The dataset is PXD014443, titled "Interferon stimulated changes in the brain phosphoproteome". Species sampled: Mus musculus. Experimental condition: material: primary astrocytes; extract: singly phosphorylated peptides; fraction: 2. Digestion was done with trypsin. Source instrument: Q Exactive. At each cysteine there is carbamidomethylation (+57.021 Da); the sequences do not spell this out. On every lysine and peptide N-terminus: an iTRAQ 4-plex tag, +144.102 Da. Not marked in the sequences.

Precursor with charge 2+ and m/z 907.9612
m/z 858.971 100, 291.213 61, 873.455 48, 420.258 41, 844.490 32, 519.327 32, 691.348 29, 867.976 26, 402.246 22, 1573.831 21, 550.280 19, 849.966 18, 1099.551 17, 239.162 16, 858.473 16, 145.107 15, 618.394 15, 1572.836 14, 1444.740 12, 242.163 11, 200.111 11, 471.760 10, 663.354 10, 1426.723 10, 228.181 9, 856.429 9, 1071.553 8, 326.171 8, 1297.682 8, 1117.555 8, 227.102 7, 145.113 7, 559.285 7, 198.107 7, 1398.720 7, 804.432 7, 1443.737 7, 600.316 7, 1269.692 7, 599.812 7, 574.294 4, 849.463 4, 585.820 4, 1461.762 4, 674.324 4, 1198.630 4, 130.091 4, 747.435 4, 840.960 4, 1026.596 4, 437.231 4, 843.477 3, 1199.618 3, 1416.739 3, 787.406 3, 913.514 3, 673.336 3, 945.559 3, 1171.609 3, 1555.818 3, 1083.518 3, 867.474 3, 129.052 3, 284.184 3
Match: RSSSELS(ph)PEVVEK
Probability correct: 99%
Mods: phosphorylation on S7; Monoisotopic mass: 1813.9066 Da; Precursor mass error: +0.7 ppm; Matched intensity: 63%; Bonds covered: 8 of 12; Organism: Mus musculus; Precursor neutral mass: 1813.908 Da
Peaks accounted for:
| m/z | ion |
|---|---|
| 291.213 | y1+ |
| 420.258 | y2+ |
| 519.327 | y3+ |
| 618.394 | y4+ |
| 747.435 | y5+ |
| 844.490 | y6+ |
| 691.348 | b5+ |
| 804.432 | b6+ |
| 402.246 | y2-H2O+ |
| 913.514 | y7-H3PO4+ |
| 1026.596 | y8-H3PO4+ |
| 1416.739 | y12-H3PO4+ |
| 673.336 | b5-H2O+ |
| 674.324 | b5-NH3+ |
| 787.406 | b6-NH3+ |
| 873.455 | b7-H3PO4+ |
| 437.231 | b7-H3PO4++ |
| 1099.551 | b9-H3PO4+ |
| 550.280 | b9-H3PO4++ |
| 599.812 | b10-H3PO4++ |
| 1297.682 | b11-H3PO4+ |
| 1426.723 | b12-H3PO4+ |
| 663.354 | a5+ |
| 858.971 | prec-H3PO4++ |
| 227.102 | int PE |
| 326.171 | int PEV |
| 600.316 | b10-H3PO4++ M+1 |